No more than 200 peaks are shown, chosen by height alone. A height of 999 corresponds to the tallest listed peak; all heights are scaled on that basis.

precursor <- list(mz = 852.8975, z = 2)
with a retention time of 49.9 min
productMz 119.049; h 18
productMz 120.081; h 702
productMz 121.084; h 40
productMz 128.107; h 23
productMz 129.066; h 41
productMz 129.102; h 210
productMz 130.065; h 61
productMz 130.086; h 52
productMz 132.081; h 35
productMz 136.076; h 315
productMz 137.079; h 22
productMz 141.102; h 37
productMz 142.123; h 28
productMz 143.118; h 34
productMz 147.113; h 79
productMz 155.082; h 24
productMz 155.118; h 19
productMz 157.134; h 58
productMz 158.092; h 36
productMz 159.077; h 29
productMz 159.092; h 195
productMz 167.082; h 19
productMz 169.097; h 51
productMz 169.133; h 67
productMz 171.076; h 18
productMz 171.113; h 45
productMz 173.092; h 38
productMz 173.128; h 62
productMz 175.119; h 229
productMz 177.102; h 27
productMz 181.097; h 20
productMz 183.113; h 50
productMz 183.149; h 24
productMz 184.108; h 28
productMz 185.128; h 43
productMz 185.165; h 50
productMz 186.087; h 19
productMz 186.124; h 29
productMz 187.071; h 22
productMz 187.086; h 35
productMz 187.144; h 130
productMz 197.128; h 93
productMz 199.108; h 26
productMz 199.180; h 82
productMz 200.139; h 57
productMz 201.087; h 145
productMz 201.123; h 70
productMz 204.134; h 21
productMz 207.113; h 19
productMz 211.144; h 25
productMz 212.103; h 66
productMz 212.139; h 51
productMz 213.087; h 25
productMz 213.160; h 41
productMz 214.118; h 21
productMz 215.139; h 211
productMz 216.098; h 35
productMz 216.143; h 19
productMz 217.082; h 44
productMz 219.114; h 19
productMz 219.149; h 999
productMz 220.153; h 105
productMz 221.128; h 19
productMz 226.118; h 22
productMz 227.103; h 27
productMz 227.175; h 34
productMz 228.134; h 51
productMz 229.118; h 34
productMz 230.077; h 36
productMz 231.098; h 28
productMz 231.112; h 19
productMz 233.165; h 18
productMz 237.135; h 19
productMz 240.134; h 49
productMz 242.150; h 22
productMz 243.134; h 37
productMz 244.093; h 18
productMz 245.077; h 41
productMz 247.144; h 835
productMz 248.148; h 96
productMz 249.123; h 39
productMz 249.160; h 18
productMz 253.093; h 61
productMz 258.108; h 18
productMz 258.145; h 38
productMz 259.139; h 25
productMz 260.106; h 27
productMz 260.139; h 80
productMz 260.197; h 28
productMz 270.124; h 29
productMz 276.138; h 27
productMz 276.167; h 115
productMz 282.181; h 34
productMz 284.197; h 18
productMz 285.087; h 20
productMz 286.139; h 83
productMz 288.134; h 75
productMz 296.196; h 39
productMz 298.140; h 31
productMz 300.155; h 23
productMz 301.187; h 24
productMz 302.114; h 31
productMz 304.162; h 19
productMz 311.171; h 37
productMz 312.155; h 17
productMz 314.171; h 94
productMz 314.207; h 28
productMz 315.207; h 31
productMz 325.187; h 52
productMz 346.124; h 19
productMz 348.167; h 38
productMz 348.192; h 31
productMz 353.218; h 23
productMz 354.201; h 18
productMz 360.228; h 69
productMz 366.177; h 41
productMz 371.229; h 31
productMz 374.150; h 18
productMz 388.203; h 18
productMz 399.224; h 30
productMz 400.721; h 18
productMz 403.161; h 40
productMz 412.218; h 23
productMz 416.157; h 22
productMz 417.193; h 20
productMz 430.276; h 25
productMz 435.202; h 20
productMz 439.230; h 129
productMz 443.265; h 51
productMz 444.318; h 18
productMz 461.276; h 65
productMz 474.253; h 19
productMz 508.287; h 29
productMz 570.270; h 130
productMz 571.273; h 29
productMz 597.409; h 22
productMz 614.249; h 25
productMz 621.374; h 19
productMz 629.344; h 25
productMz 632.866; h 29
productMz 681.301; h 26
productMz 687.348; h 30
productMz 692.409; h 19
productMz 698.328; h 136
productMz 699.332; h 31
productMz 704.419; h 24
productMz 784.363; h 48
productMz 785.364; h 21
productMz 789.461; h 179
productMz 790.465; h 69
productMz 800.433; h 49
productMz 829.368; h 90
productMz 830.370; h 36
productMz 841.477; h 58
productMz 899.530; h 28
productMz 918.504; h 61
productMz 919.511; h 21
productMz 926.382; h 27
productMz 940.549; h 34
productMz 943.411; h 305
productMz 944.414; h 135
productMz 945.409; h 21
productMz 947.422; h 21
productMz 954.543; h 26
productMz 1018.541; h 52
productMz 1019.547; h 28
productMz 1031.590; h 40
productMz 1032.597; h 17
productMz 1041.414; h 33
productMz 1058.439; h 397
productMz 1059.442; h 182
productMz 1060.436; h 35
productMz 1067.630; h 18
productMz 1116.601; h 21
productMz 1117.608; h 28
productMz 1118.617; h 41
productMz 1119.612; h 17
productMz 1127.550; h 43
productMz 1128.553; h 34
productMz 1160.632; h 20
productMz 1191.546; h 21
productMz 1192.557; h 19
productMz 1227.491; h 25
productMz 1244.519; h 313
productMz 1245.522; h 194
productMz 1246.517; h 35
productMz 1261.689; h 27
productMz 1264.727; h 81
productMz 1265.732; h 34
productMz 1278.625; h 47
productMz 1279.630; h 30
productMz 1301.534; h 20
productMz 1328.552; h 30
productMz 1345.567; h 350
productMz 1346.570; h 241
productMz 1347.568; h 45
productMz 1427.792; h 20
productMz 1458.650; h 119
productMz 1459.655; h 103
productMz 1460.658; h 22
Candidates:
1. FVITWDNMQMYTR | 99%
Molecular formula: C77H113N19O21S2; Share of listed intensity explained: 62%; Bonds covered: 11 of 12; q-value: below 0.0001; Precursor neutral mass: 1703.780 Da; Order taken from the database: F1-V2
Explained peaks: immonium F 120.081, immonium F M+1 121.084, immonium Y 136.076, immonium Y M+1 137.079, y1-NH3+ 158.092, immonium W 159.092, y1+ 175.119, int. VI-CO 185.165, int. IT-CO 187.144, int. IT-H2O 197.128, int. VI 213.160, int. IT 215.139, int. IT M+1 216.143, a2+ 219.149, a2+ M+1 220.153, int. DN 230.077, b2+ 247.144, b2+ M+1 248.148, y2-NH3+ 259.139, int. MQ 260.106, int. TW-CO 260.139, int. TW-H2O 270.124, y2+ 276.167, int. TW 288.134, int. VIT-H2O 296.196, int. WD 302.114, int. VIT 314.207, b3+ 360.228, int. NMQ 374.150, int. TWD 403.161, int. WDN 416.157, y3+ 439.230, b4-H2O+ 443.265, b4+ 461.276, y4+ 570.270, y4+ M+1 571.273, y9-NH3++ 614.249, b5-H2O+ 629.344, y5-NH3+ 681.301, y5+ 698.328, y5+ M+1 699.332, y6+ 829.368, y6+ M+1 830.370, y7-NH3+ 926.382, y7+ 943.411, y7+ M+1 944.414, y7+ M+2 945.409, y8-NH3+ 1041.414, y8+ 1058.439, y8+ M+1 1059.442, y8+ M+2 1060.436, y9-NH3+ 1227.491, y9+ 1244.519, y9+ M+1 1245.522, y9+ M+2 1246.517, y10+ 1345.567, y10+ M+1 1346.570, y10+ M+2 1347.568, y11+ 1458.650, y11+ M+1 1459.655, y11+ M+2 1460.658
Looks chimeric with: HDIPTGYYSNFTEIEPALAYVR [z=3] - b2+ 253.093, b3+ 366.177, y4+ 508.287, y5+ 621.374, y6+ 692.409, b7+ 784.363, y7+ 789.461, y8+ 918.504, b8+ 947.422, y9+ 1031.590, y10+ 1160.632

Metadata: The sample comes from Aliivibrio salmonicida LFI1238. Sample conditions: strain: LFI1238; medium: minimal medium with 1% beta-chitin as sole carbon source; time: mid-exponential phase. Digestion enzyme: trypsin. The mass spectrometer used was Q Exactive, with HCD as the fragmentation method.